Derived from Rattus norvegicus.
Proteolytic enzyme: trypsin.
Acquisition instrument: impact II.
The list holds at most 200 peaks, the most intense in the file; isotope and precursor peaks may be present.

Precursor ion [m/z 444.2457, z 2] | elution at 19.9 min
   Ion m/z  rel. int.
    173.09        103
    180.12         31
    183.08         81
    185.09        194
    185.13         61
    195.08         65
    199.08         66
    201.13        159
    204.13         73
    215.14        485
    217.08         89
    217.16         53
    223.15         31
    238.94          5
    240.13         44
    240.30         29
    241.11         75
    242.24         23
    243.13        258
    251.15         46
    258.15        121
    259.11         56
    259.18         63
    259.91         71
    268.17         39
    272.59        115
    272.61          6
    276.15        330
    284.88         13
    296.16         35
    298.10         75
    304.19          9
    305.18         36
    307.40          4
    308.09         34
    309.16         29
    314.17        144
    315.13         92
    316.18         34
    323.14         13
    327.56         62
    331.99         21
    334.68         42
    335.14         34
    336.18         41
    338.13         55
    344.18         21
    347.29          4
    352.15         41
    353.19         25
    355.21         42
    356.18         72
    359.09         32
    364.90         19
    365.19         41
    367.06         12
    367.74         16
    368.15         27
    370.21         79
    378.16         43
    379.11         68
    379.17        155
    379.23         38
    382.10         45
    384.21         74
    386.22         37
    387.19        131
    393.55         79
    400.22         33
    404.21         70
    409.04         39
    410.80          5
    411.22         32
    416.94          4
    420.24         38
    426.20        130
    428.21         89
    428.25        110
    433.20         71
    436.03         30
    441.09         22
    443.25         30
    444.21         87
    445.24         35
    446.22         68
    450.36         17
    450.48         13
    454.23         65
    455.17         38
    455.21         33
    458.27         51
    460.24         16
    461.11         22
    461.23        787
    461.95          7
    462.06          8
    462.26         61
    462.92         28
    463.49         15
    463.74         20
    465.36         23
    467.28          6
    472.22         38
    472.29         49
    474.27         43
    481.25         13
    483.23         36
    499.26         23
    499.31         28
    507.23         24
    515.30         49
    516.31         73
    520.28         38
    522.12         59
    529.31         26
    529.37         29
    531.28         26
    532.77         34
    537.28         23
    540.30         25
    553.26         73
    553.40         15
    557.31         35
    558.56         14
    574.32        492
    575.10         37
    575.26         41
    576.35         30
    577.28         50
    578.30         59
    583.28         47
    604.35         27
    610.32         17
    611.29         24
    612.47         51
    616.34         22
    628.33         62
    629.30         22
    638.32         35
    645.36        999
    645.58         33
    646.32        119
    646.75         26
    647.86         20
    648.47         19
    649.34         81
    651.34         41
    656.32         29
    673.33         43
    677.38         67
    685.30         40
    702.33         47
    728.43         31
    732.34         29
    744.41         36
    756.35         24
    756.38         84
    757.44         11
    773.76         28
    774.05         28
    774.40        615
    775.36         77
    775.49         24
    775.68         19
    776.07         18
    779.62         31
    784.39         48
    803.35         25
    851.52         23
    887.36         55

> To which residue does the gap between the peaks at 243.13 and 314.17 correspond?
The gap equals 71.04 and corresponds to alanine (A), which has a residue mass of 71.04.

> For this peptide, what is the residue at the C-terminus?
Lysine, i.e. K.

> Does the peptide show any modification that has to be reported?
No, nothing to report.

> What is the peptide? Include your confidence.
LEALGQEK [very high, 99%]

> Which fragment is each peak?
276.15 y2 | 404.21 y3 | 461.23 y4 | 574.32 y5 | 645.36 y6 | 774.40 y7 | 243.13 b2 | 314.17 b3 | 258.15 y2-H2O | 387.19 y3-NH3 | 628.33 y6-NH3 | 756.38 y7-H2O | 296.16 b3-H2O | 215.14 a2 | 185.13 internal-AL | 315.13 internal-GQE

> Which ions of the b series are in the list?
b2 and b3.

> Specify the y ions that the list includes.
y2, y3, y4, y5, y6 and y7.

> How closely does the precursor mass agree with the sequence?
The m/z should be 444.2453 in theory, so the error is +1.0 ppm.